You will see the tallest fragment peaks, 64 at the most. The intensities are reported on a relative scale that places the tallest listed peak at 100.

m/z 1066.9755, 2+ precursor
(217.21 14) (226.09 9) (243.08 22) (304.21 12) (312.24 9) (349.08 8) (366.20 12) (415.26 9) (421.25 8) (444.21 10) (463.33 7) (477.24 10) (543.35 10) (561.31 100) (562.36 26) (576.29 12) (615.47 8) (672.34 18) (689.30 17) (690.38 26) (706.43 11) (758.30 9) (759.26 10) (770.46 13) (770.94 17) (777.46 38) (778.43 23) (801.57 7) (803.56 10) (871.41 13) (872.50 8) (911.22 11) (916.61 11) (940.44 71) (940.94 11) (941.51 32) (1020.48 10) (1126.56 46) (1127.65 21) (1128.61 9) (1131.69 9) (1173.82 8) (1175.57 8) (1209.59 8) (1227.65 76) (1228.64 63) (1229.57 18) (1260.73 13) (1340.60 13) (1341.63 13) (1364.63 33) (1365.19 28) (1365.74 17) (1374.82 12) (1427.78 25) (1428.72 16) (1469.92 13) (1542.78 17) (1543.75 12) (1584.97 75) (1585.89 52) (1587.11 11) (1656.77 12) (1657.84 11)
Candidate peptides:
#1 FSNQNDSITWYSEPTSEK [99%]
PTMs: none | Formula: C93H133N23O35 | Monoisotopic mass: 2131.9334 Da | Precursor error: +1.4 ppm | Backbone bonds with an ion: 11 of 17 | Taxon: Nitrosopumilus maritimus
Matched peaks:
- 561.31: y(5)+
- 690.38: y(6)+
- 777.46: y(7)+
- 940.44: y(8)+
- 1126.56: y(9)+
- 1227.65: y(10)+
- 1340.60: y(11)+
- 1427.78: y(12)+
- 1542.78: y(13)+
- 1656.77: y(14)+
- 349.08: b(3)+
- 477.24: b(4)+
- 706.43: b(6)+
- 543.35: y(5)-H2O+
- 672.34: y(6)-H2O+
- 1209.59: y(10)-H2O+
- 217.21: b(2)-H2O+
- 689.30: b(6)-NH3+
- 1175.57: b(10)-H2O+
- 562.36: y(5)+ 13C
- 778.43: y(7)+ 13C
- 1127.65: y(9)+ 13C
- 1228.64: y(10)+ 13C
- 1341.63: y(11)+ 13C
- 1428.72: y(12)+ 13C
- 1543.75: y(13)+ 13C
- 1657.84: y(14)+ 13C

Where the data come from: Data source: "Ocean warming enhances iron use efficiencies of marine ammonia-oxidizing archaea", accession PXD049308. Derived from Nitrosopumilus maritimus SCM1. Sample conditions: strain: SCM1; material: whole cells; medium: trace metal clean medium with 1 mM ammonia. Digestion was done with trypsin. Instrument for these spectra: Orbitrap Fusion. Fragments were measured at unit resolution, so match them within 0.5 m/z.